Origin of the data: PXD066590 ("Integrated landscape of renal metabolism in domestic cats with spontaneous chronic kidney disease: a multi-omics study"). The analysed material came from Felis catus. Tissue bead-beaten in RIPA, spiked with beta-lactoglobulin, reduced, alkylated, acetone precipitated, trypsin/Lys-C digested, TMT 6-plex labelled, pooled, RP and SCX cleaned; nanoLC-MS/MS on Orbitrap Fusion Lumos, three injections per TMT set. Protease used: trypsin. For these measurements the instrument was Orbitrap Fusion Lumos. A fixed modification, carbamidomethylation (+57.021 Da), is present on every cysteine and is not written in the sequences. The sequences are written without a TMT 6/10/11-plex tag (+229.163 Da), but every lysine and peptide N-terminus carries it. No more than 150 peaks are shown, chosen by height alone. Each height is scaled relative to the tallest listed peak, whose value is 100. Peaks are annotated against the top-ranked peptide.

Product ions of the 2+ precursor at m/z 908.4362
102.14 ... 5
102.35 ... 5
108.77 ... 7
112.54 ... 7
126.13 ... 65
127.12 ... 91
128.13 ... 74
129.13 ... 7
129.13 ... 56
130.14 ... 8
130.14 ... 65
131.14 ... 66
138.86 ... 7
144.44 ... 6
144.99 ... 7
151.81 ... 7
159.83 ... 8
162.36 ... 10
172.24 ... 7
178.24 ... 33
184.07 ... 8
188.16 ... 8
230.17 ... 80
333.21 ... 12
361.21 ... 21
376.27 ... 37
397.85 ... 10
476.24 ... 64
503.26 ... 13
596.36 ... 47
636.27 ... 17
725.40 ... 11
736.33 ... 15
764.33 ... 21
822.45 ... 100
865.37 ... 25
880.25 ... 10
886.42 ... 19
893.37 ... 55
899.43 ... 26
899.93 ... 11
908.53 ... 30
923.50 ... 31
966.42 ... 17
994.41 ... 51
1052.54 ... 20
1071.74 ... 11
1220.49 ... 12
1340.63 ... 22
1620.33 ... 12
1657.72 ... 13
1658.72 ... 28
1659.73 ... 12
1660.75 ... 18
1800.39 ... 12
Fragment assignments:
376.27	y1 +K
596.36	y3 +GY
725.40	y4 +E
822.45	y5 +P
923.50	y6 +T
1052.54	y7 +E
1340.63	y9 +CQ
361.21	b1 +M
476.24	b2 +D
636.27	b3 +C
764.33	b4 +Q
893.37	b5 +E
994.41	b6 +T
333.21	a1
736.33	a4
865.37	a5
966.42	a6
899.43	p-H2O++
230.17	intact tag
126.13	reporter ion
127.12	reporter ion
128.13	reporter ion
129.13	reporter ion
129.13	reporter ion
130.14	reporter ion
130.14	reporter ion
131.14	reporter ion
899.93	p-H2O++ 13C
Sequences that fit: {"MDCQETPEGYK": "very high"}
PTMs: only the fixed ones
Molecular formula: C71[13C]8H124N16[15N]2O26S2
Calculated monoisotopic mass: 1814.8585 Da
From protein: Calponin-homology (CH) domain-containing protein (FLNB, A0ABI7YC43)
Residues: 2460-2470
Precursor neutral mass: 1814.858 Da